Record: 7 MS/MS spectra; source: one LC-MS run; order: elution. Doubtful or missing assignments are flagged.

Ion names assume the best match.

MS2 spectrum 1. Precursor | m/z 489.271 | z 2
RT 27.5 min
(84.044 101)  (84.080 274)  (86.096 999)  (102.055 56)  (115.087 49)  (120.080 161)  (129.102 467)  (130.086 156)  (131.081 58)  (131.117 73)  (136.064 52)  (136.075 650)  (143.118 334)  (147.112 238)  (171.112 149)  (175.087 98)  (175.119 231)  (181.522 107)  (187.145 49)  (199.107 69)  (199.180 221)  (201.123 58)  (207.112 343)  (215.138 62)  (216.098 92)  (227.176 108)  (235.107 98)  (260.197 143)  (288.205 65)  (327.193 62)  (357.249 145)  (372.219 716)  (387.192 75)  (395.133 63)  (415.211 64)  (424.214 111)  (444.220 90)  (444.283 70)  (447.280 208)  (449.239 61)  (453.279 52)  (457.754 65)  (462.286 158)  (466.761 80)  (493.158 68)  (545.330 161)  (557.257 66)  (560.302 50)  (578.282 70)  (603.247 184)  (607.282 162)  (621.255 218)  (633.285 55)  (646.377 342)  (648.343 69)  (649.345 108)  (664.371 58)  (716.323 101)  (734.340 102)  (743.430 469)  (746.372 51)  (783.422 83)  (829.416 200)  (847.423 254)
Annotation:
| m/z | ion |
|---|---|
| 147.112 | y1 |
| 260.197 | y2 |
| 357.249 | y3 |
| 444.283 | y4 |
| 545.330 | y5 |
| 646.377 | y6 |
| 743.430 | y7 |
| 372.219 | y7^2 |
| 235.107 | b2 |
| 129.102 | y1-H2O |
| 130.086 | y1-NH3 |
| 207.112 | a2 |
| 171.112 | internal PT-CO |
| 199.107 | internal PT |
| 84.080 | imm. K-NH3 |
| 86.096 | imm. L/I |
| 136.075 | imm. Y |
Best hit: YAPTTSPLK (0.98)
Monoisotopic mass: 976.5229 Da
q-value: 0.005
Source protein: Glutathione peroxidase (KIW84_070258, A0A9D4ZU71)

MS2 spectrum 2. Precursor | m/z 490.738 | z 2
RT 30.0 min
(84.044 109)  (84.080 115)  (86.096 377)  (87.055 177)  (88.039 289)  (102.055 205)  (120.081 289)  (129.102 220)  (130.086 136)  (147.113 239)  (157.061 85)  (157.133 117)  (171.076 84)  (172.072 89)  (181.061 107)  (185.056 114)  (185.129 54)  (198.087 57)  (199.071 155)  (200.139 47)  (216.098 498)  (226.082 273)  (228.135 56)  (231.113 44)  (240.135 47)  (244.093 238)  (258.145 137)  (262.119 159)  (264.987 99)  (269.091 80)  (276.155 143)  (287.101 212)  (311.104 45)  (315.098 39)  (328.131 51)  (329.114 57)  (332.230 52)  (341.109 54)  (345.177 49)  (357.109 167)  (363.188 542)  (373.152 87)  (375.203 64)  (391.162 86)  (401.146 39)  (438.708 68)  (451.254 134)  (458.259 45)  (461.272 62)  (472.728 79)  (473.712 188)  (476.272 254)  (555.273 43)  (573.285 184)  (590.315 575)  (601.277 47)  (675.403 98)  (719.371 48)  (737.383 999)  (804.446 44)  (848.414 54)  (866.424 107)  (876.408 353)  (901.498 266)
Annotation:
| m/z | ion |
|---|---|
| 147.113 | y1 |
| 276.155 | y2 |
| 363.188 | y3 |
| 476.272 | y4 |
| 590.315 | y5 |
| 737.383 | y6 |
| 866.424 | y7 |
| 244.093 | b2 |
| 391.162 | b3 |
| 129.102 | y1-H2O |
| 130.086 | y1-NH3 |
| 258.145 | y2-H2O |
| 345.177 | y3-H2O |
| 458.259 | y4-H2O |
| 573.285 | y5-NH3 |
| 719.371 | y6-H2O |
| 848.414 | y7-H2O |
| 226.082 | b2-H2O |
| 373.152 | b3-H2O |
| 87.055 | a1 |
| 216.098 | a2 |
| 200.139 | internal NL-CO |
| 228.135 | internal NL |
| 262.119 | internal FN |
| 375.203 | internal FNL |
| 84.044 | imm. E-H2O |
| 84.080 | imm. K-NH3 |
| 86.096 | imm. L/I |
| 102.055 | imm. E |
| 120.081 | imm. F |
Best hit: NEFNLSEK (0.99)
Monoisotopic mass: 979.4611 Da
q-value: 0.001
Probably mixed in: IANGDVPETIEGKK, 3+, precursor 490.93. Ions: b2 185.129, y3 332.230, y4 461.272, y6 675.403, y7 804.446, y8 901.498

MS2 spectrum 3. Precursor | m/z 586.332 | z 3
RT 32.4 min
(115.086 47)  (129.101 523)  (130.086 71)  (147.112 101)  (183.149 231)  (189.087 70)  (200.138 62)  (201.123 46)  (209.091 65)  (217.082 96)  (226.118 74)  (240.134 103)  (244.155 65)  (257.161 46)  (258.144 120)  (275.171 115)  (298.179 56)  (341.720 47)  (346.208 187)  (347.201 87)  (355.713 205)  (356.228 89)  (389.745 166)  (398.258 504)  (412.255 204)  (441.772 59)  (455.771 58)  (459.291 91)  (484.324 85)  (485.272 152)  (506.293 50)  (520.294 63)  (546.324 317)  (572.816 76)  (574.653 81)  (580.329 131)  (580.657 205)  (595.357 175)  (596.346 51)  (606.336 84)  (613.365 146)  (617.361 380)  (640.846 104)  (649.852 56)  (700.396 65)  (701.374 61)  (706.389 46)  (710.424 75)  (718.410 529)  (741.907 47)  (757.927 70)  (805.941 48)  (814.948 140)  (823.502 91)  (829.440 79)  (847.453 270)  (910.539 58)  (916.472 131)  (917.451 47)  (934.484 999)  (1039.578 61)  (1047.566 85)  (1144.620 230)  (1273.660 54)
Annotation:
| m/z | ion |
|---|---|
| 147.112 | y1 |
| 275.171 | y2 |
| 346.208 | y3 |
| 459.291 | y4 |
| 546.324 | y5 |
| 617.361 | y6 |
| 718.410 | y7 |
| 847.453 | y8 |
| 934.484 | y9 |
| 1047.566 | y10 |
| 1144.620 | y11 |
| 572.816 | y11^2 |
| 1273.660 | y12 |
| 757.927 | y14^2 |
| 814.948 | y15^2 |
| 356.228 | b3 |
| 484.324 | b4 |
| 613.365 | b5 |
| 710.424 | b6 |
| 355.713 | b6^2 |
| 823.502 | b7 |
| 412.255 | b7^2 |
| 910.539 | b8 |
| 455.771 | b8^2 |
| 1039.578 | b9 |
| 520.294 | b9^2 |
| 606.336 | b11^2 |
| 649.852 | b12^2 |
| 706.389 | b13^2 |
| 741.907 | b14^2 |
| 805.941 | b15^2 |
| 129.101 | y1-H2O |
| 130.086 | y1-NH3 |
| 257.161 | y2-H2O |
| 258.144 | y2-NH3 |
| 700.396 | y7-H2O |
| 829.440 | y8-H2O |
| 916.472 | y9-H2O |
| 917.451 | y9-NH3 |
| 226.118 | b2-NH3 |
| 595.357 | b5-H2O |
| 596.346 | b5-NH3 |
| 298.179 | b5-H2O^2 |
| 347.201 | b6-NH3^2 |
| 640.846 | b12-H2O^2 |
| 580.329 | precursor-H2O^3 |
| 580.657 | precursor-NH3^3 |
| 189.087 | internal SE-CO |
| 201.123 | internal IS |
| 217.082 | internal SE |
| 485.272 | internal NLKE |
Best hit: KNLKEPISETASLAQK (0.99)
Monoisotopic mass: 1755.9731 Da
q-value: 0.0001
Source protein: Transmembrane protein (KIW84_071498, A0A9D4ZTS6)

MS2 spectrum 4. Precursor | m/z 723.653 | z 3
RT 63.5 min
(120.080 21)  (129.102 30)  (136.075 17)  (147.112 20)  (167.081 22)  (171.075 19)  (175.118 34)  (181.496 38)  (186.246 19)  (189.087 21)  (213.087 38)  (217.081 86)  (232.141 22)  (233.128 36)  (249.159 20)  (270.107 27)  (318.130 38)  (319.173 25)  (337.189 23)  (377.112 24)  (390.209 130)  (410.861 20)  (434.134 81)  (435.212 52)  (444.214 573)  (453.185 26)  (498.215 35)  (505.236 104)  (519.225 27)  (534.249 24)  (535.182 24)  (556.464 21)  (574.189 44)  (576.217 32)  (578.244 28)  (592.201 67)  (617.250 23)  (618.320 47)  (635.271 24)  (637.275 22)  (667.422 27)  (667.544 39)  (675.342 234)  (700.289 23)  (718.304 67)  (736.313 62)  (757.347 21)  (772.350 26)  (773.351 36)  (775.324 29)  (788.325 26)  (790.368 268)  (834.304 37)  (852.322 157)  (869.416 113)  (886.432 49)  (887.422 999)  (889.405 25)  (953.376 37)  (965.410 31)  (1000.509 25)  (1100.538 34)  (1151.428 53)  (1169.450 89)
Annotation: none made
Best hit: unidentified

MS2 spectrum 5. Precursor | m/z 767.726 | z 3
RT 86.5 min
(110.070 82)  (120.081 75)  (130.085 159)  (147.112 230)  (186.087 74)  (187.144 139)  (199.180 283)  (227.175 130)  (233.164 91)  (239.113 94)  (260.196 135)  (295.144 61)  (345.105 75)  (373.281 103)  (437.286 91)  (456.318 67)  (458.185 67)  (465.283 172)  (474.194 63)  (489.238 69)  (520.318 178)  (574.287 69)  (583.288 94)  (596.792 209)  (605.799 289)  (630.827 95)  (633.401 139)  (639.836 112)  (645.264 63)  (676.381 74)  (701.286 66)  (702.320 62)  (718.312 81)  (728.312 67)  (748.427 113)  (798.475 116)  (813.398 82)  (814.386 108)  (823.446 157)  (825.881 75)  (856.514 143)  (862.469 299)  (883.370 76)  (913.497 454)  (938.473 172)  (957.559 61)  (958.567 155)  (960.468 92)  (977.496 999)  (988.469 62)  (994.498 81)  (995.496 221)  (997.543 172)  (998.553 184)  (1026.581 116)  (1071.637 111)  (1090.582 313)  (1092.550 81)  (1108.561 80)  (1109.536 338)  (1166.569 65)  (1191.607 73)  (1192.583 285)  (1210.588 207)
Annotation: none made
Best hit: no confident match
A peptide near this m/z would explain some peaks: IITHPNFNGNTLDNDIM(+15.99)LIK, 3+, precursor 767.06. Ions: y1 147.112, b2 227.175, y2 260.196, y3 373.281, b4 465.283, y4 520.318, y5 633.401, b6 676.381, y6 748.427, b7 823.446, y7 862.469, y8 977.496, y9 1090.582, b10 1108.561

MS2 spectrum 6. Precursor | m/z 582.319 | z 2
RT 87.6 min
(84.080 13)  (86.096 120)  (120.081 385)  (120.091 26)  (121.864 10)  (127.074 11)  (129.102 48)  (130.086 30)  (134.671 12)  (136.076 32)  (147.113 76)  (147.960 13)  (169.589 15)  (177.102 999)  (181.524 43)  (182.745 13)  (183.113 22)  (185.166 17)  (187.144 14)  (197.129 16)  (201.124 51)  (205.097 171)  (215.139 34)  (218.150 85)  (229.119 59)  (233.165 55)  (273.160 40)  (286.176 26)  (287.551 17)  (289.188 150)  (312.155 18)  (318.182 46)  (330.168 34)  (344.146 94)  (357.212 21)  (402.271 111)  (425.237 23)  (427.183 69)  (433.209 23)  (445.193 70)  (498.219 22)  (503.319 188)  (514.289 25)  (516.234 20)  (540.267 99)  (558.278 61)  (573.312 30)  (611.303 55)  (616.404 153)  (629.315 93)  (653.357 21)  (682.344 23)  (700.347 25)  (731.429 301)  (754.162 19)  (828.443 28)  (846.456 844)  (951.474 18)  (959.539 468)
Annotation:
| m/z | ion |
|---|---|
| 147.113 | y1 |
| 218.150 | y2 |
| 289.188 | y3 |
| 402.271 | y4 |
| 503.319 | y5 |
| 616.404 | y6 |
| 731.429 | y7 |
| 846.456 | y8 |
| 959.539 | y9 |
| 205.097 | b2 |
| 318.182 | b3 |
| 433.209 | b4 |
| 129.102 | y1-H2O |
| 130.086 | y1-NH3 |
| 201.124 | y2-NH3 |
| 357.212 | y7-H2O^2 |
| 828.443 | y8-H2O |
| 177.102 | a2 |
| 573.312 | precursor-H2O^2 |
| 187.144 | internal IT-CO |
| 197.129 | internal IT-H2O |
| 215.139 | internal IT |
| 229.119 | internal LD |
| 286.176 | internal TLA |
| 312.155 | internal DIT-H2O |
| 330.168 | internal DIT |
| 344.146 | internal LDD |
| 445.193 | internal DDIT |
| 84.080 | imm. K-NH3 |
| 86.096 | imm. L/I |
| 120.081 | imm. F |
Best hit: GFLDDITLAAK (0.99)
Monoisotopic mass: 1162.6234 Da
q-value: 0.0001
Source protein: Chloroplast lumen common family protein (KIW84_052083, A0A9D4WP59)

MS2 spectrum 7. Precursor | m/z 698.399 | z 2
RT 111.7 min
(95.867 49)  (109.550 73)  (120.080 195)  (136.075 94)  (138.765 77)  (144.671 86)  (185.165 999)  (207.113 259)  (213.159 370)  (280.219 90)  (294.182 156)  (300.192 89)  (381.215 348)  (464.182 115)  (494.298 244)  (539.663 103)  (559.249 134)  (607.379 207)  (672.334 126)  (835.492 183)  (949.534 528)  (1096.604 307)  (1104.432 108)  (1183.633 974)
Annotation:
| m/z | ion |
|---|---|
| 949.534 | y8 |
| 1183.633 | y10 |
| 213.159 | b2 |
| 185.165 | a2 |
| 120.080 | imm. F |
| 136.075 | imm. Y |
Best hit: VLFSYLEVNALK (0.35); alternatively VLSFYLEVNALK (0.05)
The peaks leave doubt about the order of one residue pair.

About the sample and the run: The sample under study is from Lathyrus oleraceus. The proteins were cleaved with trypsin. Instrument | Orbitrap Eclipse.